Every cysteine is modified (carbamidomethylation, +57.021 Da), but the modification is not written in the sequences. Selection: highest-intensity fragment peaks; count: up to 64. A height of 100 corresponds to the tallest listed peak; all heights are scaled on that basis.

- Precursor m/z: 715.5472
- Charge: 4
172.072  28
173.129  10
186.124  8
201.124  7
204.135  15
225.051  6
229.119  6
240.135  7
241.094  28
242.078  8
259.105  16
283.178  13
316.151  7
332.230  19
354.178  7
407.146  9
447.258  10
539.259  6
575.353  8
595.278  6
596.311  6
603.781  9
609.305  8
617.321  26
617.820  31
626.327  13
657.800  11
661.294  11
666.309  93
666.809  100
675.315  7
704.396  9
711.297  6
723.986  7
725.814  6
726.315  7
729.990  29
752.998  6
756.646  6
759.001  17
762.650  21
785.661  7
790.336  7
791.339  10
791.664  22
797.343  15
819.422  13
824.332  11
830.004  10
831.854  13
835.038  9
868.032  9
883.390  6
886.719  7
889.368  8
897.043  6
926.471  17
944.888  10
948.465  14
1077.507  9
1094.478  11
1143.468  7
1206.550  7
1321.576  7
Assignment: NGSLDSPGKQDT(ph)EEDEEEDEKDKGK (98%)
Elemental formula: C110H176N31O56P | Precursor mass error: -0.6 ppm | Matched intensity: 42% | Precursor neutral mass: 2858.160 Da | Order taken from the database: N1-G2, P7-G8, K9-T12, G24-K25
Labelled peaks: 204.135 y2, 332.230 y3, 447.258 y4, 575.353 y5, 704.396 y6, 819.422 y7, 948.465 y8, 1077.507 y9, 539.259 y9^2, 1206.550 y10, 603.781 y10^2, 1321.576 y11, 661.294 y11^2, 725.814 y12^2, 790.336 y13^2, 711.297 y17^3, 1143.468 y19^2, 762.650 y19^3, 791.664 y20^3, 830.004 y21^3, 172.072 b2, 259.105 b3, 186.124 y2-H2O, 831.854 y14-H3PO4^2, 889.368 y15-H3PO4^2, 1094.478 y19-H3PO4^2, 241.094 b3-H2O, 242.078 b3-NH3, 354.178 b4-H2O, 283.178 PGK internal, 316.151 SLD internal, 726.315 y12^2 isotope

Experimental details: Species listed for the study: Saccharomyces cerevisiae and Homo sapiens. Sample details: extract: phosphopeptides (Fe(III)-IMAC enrichment). Spectra were acquired on Orbitrap Fusion Lumos.